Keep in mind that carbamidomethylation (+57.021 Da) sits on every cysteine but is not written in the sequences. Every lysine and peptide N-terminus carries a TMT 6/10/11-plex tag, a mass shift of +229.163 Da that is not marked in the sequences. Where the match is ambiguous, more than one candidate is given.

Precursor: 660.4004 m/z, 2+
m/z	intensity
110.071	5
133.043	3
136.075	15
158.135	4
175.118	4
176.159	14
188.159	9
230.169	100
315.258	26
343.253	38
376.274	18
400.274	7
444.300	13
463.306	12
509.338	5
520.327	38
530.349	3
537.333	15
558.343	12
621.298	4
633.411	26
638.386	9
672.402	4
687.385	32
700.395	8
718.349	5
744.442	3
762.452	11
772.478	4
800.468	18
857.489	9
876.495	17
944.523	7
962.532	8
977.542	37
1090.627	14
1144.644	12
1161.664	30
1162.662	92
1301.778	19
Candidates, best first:
1. LTNELGSK (very strong, 99%)
Modifications: only the fixed ones
Elemental formula: C52[13C]8H104N12[15N]2O18
Monoisotopic mass: 1318.7862 Da
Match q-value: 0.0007
Protein match: Laminin subunit beta-1 (NEMVEDRAFT_v1g187372, A7S9X8)
Location: 1700-1707
Organism: Nematostella vectensis
Measured neutral mass: 1318.786 Da
Annotated peaks: 376.274 (y1+), 463.306 (y2+), 520.327 (y3+), 633.411 (y4+), 762.452 (y5+), 876.495 (y6+), 977.542 (y7+), 343.253 (b1+), 444.300 (b2+), 558.343 (b3+), 687.385 (b4+), 800.468 (b5+), 857.489 (b6+), 944.523 (b7+), 744.442 (y5-H2O+), 315.258 (a1+), 530.349 (a3+), 772.478 (a5+), 230.169 (cleaved tag)

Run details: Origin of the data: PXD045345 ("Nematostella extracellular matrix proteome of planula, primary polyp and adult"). Biological source: Nematostella vectensis. Recorded for this sample: material: decellularized mesoglea (extracellular matrix). Cleaved with trypsin. Spectra were acquired on Q Exactive.